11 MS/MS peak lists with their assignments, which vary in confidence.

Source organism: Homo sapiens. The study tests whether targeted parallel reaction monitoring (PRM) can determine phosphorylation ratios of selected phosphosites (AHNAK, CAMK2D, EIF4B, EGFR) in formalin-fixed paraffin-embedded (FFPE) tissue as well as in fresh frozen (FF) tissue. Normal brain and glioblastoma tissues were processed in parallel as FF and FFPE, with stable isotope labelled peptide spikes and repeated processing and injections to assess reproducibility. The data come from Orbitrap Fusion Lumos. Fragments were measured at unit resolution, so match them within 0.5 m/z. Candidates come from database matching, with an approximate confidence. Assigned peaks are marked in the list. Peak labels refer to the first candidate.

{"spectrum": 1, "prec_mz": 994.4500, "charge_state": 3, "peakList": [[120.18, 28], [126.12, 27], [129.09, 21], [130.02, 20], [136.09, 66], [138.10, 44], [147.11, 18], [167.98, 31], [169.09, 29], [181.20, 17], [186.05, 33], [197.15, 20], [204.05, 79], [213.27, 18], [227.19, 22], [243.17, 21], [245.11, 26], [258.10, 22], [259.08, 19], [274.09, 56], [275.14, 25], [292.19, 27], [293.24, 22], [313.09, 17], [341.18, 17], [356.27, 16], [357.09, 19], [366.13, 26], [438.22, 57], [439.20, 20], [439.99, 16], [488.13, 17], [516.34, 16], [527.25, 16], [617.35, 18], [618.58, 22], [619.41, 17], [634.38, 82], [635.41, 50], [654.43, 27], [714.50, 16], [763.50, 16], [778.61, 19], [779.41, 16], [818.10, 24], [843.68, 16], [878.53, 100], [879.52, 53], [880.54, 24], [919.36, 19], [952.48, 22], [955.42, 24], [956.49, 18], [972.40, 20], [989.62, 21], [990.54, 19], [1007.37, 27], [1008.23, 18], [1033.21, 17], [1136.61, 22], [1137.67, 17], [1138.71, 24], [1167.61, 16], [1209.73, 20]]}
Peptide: unidentified

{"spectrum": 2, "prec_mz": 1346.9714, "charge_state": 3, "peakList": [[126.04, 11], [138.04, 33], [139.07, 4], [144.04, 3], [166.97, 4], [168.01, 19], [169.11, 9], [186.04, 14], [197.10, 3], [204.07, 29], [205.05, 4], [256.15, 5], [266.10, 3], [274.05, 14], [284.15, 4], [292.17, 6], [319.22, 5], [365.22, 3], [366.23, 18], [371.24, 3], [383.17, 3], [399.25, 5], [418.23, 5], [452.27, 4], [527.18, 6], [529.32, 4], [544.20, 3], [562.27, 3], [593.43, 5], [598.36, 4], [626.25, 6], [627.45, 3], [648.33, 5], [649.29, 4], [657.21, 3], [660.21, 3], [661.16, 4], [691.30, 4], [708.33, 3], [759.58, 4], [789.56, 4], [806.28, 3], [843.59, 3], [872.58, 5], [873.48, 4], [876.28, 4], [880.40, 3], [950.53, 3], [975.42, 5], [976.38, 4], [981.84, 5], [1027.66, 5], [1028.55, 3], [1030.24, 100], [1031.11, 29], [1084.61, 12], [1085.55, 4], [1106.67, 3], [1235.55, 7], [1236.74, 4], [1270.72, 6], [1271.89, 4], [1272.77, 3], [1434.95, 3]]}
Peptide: unknown

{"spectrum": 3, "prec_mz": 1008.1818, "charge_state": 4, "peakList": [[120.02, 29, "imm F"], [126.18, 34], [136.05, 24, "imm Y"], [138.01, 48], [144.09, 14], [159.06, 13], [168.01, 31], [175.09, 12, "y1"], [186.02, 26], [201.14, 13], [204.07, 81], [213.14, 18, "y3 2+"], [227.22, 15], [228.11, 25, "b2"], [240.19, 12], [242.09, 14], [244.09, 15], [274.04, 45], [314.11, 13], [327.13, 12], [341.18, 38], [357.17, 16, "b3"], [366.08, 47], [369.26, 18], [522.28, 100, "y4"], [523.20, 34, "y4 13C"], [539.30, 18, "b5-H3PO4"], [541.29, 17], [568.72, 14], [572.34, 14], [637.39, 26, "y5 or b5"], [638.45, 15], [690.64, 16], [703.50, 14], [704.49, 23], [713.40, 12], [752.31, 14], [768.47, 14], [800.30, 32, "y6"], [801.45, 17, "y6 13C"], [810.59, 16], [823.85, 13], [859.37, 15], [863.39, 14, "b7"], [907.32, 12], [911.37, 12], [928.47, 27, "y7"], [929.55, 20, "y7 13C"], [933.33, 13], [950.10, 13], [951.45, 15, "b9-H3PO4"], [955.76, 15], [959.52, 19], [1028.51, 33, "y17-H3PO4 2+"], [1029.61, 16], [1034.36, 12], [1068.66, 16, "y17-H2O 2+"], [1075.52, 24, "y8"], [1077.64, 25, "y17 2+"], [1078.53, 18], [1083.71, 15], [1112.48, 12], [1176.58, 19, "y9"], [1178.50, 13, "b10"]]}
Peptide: NLELS[Phospho]PEGEEQESLLQPDQPS[Phospho]PEFTFQYDPSYR 0.90
Precursor error: +1.6 ppm; Bonds covered: 12 of 32; Organism: Homo sapiens

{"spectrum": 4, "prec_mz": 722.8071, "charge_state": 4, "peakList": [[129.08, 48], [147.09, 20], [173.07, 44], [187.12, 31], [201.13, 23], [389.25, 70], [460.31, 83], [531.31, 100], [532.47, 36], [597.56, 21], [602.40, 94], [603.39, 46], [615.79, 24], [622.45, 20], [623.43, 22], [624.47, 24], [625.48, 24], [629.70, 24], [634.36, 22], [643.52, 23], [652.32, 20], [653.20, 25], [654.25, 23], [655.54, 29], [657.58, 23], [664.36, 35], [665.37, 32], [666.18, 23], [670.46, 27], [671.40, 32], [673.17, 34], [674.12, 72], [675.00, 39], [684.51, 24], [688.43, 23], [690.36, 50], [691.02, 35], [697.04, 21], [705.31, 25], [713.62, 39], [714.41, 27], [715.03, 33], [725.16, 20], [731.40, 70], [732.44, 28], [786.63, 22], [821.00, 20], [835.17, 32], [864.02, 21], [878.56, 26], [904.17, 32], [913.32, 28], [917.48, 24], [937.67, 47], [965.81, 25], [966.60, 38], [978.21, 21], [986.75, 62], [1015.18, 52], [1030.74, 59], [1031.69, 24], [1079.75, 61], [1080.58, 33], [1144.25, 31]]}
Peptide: none found

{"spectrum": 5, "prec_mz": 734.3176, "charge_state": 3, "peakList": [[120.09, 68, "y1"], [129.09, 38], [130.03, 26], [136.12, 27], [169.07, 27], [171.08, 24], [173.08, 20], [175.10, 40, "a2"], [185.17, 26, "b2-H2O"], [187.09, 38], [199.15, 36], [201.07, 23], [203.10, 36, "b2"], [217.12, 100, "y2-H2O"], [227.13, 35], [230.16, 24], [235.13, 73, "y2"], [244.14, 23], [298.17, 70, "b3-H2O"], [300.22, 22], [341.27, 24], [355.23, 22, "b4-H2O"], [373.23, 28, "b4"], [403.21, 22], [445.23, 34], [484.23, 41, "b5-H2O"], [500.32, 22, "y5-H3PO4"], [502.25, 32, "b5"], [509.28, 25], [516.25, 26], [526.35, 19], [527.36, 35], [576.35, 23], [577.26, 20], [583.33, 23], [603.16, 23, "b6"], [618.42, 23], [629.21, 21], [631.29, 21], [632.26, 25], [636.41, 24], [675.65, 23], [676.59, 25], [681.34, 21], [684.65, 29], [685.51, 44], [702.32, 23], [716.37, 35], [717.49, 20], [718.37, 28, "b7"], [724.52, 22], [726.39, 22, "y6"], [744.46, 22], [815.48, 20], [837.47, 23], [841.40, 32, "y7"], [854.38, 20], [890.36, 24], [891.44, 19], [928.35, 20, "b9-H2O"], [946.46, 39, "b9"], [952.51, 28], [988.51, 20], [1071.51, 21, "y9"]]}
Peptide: DSLGETDIDIATEDKS[Phospho]PVDT 0.90 / DSLGETDIDIAT[Phospho]EDKSPVDT 0.05
Precursor error: +0.1 ppm; Bonds covered: 11 of 19; Organism: Homo sapiens

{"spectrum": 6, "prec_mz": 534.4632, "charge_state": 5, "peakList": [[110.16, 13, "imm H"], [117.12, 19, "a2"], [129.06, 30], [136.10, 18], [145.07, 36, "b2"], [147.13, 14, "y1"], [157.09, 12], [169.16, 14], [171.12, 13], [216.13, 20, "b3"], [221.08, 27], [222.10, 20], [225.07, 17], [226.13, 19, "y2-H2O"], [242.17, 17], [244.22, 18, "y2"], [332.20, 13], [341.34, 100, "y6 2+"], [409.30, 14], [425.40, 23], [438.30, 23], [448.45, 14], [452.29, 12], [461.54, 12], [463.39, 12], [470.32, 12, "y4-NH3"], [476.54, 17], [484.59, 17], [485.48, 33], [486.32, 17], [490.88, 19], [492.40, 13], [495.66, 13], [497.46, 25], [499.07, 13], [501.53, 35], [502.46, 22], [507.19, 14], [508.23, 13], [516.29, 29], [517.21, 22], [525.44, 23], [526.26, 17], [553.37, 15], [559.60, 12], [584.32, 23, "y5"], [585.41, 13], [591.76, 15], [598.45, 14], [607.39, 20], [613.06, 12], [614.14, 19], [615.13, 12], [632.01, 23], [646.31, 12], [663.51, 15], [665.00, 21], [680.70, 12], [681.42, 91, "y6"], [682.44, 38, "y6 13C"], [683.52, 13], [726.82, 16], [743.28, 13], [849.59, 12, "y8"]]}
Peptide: SGAILHSS[Phospho]PESASHQLHPAPPDKPK 0.60 / SGAILHS[Phospho]SPESASHQLHPAPPDKPK 0.15 / SGAILHSSPES[Phospho]ASHQLHPAPPDKPK 0.15 / SGAILHSSPESAS[Phospho]HQLHPAPPDKPK 0.05
Organism: Homo sapiens

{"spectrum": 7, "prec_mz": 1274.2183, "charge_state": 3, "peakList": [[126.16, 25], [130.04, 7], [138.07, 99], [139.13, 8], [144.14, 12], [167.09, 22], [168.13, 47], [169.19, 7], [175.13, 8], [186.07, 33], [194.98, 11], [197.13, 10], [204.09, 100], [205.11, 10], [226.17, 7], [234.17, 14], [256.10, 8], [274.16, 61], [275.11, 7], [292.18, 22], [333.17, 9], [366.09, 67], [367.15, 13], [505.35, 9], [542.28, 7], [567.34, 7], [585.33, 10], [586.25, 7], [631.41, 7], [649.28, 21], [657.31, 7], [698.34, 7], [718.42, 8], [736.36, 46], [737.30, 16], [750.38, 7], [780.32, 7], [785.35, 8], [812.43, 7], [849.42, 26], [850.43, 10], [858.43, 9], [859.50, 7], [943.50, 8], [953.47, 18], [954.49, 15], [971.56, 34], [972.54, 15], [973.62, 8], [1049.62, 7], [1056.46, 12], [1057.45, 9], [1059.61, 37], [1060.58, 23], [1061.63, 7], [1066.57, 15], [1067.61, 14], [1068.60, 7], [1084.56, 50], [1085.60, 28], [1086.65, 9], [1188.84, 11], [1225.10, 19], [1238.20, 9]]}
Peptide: not identified

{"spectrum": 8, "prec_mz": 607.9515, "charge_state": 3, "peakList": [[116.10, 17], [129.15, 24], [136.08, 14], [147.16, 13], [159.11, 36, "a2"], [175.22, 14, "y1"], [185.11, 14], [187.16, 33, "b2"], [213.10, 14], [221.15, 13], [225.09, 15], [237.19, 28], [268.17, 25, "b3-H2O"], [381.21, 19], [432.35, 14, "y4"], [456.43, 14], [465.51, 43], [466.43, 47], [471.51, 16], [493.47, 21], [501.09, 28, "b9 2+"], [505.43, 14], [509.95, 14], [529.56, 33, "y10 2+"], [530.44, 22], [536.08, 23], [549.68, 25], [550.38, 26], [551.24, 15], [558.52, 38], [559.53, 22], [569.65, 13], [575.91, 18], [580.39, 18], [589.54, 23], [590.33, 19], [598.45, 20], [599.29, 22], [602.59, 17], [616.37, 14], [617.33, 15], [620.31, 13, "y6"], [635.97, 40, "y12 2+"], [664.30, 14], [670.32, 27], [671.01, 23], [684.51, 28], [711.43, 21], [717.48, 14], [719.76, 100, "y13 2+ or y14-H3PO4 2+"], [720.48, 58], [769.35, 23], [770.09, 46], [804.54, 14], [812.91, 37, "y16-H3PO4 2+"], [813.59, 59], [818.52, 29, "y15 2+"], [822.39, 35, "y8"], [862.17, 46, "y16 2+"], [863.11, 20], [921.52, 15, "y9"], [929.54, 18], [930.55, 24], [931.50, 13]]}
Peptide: VSVVS[Phospho]PDHVSDSTVSAR 0.99
Precursor error: +1.2 ppm; Bonds covered: 9 of 16; Organism: Homo sapiens

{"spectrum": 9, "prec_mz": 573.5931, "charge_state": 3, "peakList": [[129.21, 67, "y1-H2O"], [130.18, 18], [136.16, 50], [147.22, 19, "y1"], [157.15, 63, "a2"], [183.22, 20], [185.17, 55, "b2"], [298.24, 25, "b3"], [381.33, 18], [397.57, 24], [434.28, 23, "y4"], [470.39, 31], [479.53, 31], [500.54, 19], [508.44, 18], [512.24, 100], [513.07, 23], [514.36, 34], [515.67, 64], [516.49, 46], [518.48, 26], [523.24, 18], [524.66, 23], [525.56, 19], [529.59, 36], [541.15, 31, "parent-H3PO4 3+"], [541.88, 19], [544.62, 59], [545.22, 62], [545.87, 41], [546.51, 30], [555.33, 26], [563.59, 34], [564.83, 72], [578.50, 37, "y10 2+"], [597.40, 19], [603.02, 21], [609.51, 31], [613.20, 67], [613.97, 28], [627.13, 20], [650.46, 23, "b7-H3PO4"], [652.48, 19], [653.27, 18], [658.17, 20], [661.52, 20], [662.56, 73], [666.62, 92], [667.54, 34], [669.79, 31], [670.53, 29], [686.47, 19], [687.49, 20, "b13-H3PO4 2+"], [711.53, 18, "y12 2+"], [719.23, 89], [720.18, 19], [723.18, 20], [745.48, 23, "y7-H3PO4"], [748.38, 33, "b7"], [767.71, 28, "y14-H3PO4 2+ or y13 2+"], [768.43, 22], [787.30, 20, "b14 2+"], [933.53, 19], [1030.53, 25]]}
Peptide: SPLVS[Phospho]PSKS[Phospho]LEEGTK 0.50 / SPLVS[Phospho]PSKSLEEGT[Phospho]K 0.25 / SPLVSPS[Phospho]KS[Phospho]LEEGTK 0.10 / SPLVS[Phospho]PS[Phospho]KSLEEGTK 0.05
Organism: Homo sapiens

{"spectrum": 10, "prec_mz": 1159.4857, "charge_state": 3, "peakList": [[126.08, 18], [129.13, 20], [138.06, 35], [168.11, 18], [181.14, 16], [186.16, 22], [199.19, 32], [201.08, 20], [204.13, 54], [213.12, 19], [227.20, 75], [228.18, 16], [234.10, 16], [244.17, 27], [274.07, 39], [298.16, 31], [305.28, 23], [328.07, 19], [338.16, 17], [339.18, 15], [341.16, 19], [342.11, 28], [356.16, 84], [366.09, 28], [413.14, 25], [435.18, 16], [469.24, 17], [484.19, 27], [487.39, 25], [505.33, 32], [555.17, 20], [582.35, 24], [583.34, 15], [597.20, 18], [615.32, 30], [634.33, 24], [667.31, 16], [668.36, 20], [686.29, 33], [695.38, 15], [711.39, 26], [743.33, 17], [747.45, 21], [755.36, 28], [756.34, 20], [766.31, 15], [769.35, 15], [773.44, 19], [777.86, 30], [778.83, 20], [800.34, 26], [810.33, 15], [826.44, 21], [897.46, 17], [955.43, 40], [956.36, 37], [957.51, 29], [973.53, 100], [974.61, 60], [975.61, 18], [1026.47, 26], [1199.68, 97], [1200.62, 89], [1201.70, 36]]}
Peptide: no peptide assigned

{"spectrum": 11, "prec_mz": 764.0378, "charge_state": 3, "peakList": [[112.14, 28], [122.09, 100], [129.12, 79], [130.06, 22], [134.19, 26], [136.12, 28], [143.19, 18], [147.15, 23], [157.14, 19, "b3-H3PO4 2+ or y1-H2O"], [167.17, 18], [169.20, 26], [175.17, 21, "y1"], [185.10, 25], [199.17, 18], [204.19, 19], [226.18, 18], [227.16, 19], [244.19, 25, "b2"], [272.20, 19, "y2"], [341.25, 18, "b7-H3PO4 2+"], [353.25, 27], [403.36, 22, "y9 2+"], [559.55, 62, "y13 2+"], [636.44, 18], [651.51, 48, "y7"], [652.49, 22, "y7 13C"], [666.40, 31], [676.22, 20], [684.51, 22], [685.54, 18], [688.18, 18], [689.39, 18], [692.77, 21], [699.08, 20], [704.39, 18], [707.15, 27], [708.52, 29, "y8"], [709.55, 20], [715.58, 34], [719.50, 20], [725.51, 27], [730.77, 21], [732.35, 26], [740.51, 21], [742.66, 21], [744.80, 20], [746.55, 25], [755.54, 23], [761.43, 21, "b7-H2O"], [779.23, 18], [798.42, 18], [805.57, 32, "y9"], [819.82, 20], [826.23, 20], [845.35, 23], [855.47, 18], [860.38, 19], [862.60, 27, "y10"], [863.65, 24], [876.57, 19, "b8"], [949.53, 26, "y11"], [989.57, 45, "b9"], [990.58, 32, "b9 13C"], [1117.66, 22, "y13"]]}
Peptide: SRS[Phospho]PSPSPLPSPASGPGPGAPGPR 0.40 / SRSPS[Phospho]PSPLPSPASGPGPGAPGPR 0.40 / SRSPSPS[Phospho]PLPSPASGPGPGAPGPR 0.15
Organism: Homo sapiens